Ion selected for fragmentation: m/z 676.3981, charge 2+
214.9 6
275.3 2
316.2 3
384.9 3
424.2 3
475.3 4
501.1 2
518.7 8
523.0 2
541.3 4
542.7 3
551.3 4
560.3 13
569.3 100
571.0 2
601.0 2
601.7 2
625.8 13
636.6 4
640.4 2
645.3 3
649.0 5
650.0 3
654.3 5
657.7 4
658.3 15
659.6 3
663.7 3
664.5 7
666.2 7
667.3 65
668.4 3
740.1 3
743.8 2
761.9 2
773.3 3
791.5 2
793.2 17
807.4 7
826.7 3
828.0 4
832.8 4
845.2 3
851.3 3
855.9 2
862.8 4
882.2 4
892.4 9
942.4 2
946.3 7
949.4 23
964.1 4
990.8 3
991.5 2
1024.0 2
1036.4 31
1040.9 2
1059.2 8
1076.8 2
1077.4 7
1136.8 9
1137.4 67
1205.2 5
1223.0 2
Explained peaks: y4 = 501.1, y6 = 793.2, y7 = 892.4, y8 = 949.4, y9 = 1036.4, y9^2+ = 518.7, y10 = 1137.4, y10^2+ = 569.3, y11^2+ = 625.8, b2 = 214.9, b8 = 851.3, b10 = 1077.4, y10-H2O^2+ = 560.3, b4-H2O = 384.9, b9-H2O = 946.3, p-H2O^2+ = 667.3
Match: TLTSGVEYLLKK
How sure: firm
Calculated monoisotopic mass: 1350.7759 Da
Bonds covered: 8 of 11
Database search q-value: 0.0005
Precursor neutral mass: 1350.782 Da
Order not fixed by the main ion series: E7-Y8

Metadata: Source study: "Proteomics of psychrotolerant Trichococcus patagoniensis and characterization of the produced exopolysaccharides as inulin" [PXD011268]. The sample material stems from Trichococcus patagoniensis. Conditions of this sample: strain: DSM 18806T; material: cells; treatment: growth at 30 °C; extract: French press lysate, in-gel tryptic digest; fraction: gel slice b. Digestion of the proteins employed trypsin. Instrument: LTQ Orbitrap (fragmentation by CID). The fragment scans are low resolution (about ±0.5 m/z).